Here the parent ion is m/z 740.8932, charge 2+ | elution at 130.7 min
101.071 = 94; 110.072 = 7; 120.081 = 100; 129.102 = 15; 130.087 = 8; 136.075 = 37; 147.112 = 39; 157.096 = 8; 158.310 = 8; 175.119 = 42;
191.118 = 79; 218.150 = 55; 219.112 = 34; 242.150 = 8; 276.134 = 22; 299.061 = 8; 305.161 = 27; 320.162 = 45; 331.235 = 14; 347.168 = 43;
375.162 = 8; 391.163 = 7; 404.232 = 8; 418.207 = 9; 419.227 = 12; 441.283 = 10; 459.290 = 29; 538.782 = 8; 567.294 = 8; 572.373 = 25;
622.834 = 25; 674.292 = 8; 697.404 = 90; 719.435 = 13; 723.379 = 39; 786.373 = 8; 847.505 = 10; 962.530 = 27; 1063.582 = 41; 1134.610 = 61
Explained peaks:
101.071	Imm-Q
120.081	Imm-F
129.102	y1-18
130.087	y1-17
147.112	y1
191.118	a2
218.150	y2
219.112	b2
242.150	internal LQ
276.134	internal FQ
331.235	y3
347.168	b3
418.207	b4
441.283	y4-18
459.290	y4
572.373	y5
622.834	y11-18^2+
719.435	y6
847.505	y7
962.530	y8
1063.582	y9
1134.610	y10
Assignment: AFQATDQFLQIAK
Confidence in the match: 99%
Theoretical neutral mass: 1479.7722 Da; Precursor mass error: -0.2 ppm; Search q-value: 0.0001; Stretches of unproven order: A1-F2

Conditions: Digestion of the proteins employed trypsin. Mass spectrometer used: Q Exactive.